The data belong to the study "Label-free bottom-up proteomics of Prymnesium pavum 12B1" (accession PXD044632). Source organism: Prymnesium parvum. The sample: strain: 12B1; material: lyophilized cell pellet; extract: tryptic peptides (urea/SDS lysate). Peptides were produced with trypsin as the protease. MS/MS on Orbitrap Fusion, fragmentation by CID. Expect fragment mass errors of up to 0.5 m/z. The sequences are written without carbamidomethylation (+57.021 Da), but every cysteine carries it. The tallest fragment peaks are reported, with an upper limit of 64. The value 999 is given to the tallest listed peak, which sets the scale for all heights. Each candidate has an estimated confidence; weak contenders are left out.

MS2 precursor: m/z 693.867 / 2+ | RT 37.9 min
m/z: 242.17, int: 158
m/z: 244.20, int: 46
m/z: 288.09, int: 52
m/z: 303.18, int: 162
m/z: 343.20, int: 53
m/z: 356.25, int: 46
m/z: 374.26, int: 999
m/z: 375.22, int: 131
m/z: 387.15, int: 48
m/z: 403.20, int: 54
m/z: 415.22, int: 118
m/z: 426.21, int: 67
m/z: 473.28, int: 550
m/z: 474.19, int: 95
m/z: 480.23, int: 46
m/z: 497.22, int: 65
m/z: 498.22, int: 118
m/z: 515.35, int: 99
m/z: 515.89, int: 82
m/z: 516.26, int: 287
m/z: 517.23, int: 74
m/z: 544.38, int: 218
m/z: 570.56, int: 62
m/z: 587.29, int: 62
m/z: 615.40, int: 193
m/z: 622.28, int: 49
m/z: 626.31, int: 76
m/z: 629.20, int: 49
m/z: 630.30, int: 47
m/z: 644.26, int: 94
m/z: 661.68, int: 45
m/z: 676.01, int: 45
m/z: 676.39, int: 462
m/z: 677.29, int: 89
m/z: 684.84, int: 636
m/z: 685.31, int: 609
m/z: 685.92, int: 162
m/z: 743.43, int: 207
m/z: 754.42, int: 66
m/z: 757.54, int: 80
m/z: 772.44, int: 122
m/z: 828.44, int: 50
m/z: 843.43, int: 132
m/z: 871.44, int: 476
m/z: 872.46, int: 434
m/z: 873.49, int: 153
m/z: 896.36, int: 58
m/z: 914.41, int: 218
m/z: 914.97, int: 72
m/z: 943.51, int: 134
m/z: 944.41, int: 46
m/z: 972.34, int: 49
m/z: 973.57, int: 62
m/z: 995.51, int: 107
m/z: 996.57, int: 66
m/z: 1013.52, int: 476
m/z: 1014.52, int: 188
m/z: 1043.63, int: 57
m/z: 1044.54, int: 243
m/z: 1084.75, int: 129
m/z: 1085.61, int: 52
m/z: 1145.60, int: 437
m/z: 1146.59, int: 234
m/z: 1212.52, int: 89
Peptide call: LQTTAEQAAVAQR
Match confidence: 99%
Mods: none | Theoretical neutral mass: 1385.7263 Da | Share of listed intensity explained: 66% | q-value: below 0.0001 | Source protein: Uncharacterized protein (AB1Y20_021826, A0AB34JML6) | Residues: 381-393 | Protein's organism: Prymnesium parvum | Precursor neutral mass: 1385.719 Da
Assigned peaks: 242.17 is b2 | 303.18 is y2 | 343.20 is b3 | 356.25 is y3-H2O | 374.26 is y3 | 375.22 is y3 M+1 | 426.21 is b4-H2O | 473.28 is y4 | 474.19 is y4 M+1 | 497.22 is b5-H2O | 498.22 is b5-NH3 | 515.35 is b5 | 544.38 is y5 | 615.40 is y6 | 626.31 is b6-H2O | 644.26 is b6 | 684.84 is precursor-H2O^2 | 743.43 is y7 | 754.42 is b7-H2O | 772.44 is b7 | 843.43 is b8 | 872.46 is y8 | 873.49 is y8 M+1 | 914.41 is b9 | 943.51 is y9 | 944.41 is y9 M+1 | 995.51 is b10-H2O | 1013.52 is b10 | 1014.52 is b10 M+1 | 1044.54 is y10 | 1145.60 is y11 | 1146.59 is y11 M+1 | 1212.52 is b12